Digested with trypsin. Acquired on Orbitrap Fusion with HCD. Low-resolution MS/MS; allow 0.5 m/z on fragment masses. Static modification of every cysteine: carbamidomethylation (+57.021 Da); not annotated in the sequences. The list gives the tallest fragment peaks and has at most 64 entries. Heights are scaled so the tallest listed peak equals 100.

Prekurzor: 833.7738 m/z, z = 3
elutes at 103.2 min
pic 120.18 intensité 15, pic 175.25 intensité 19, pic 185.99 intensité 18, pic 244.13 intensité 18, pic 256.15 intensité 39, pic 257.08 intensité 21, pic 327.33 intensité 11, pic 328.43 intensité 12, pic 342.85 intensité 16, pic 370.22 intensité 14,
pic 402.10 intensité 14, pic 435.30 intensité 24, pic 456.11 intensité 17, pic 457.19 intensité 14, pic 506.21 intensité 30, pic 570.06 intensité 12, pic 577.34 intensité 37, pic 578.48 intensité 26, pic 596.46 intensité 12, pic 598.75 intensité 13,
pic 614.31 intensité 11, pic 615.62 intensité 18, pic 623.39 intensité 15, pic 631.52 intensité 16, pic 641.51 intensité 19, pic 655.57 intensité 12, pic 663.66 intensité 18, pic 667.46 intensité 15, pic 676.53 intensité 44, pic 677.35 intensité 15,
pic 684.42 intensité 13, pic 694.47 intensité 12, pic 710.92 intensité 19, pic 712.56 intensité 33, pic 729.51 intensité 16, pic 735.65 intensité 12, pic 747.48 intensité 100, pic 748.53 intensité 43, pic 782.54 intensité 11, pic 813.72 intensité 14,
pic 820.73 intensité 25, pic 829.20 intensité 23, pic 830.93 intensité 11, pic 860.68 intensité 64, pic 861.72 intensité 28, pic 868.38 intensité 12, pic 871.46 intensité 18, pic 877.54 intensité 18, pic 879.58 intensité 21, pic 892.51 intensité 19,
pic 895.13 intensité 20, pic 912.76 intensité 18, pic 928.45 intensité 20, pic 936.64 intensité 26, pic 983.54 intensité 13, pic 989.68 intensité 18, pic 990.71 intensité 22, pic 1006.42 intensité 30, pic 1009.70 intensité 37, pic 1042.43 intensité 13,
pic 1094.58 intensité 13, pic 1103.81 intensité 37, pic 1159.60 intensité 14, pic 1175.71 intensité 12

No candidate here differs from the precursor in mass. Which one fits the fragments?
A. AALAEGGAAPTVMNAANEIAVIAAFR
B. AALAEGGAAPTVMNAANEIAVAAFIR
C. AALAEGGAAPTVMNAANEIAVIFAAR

Answer: B

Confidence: confident, 99%
Labelled peaks: 120.18 F immonium, 175.25 y1+, 256.15 b3+, 327.33 b4+, 435.30 y3+, 506.21 y4+, 577.34 y5+, 623.39 b8-H2O+ or y12++, 641.51 b8+, 663.66 b15++, 676.53 y6+, 677.35 y6+ isotope, 694.47 b9-H2O+, 712.56 b9+, 729.51 y7-H2O+, 747.48 y7+, 748.53 y7+ isotope, 820.73 b18++, 860.68 y8+, 861.72 y8+ isotope, 892.51 b11-H2O+, 912.76 b20++, 989.68 y9+, 1009.70 b12+, 1103.81 y10+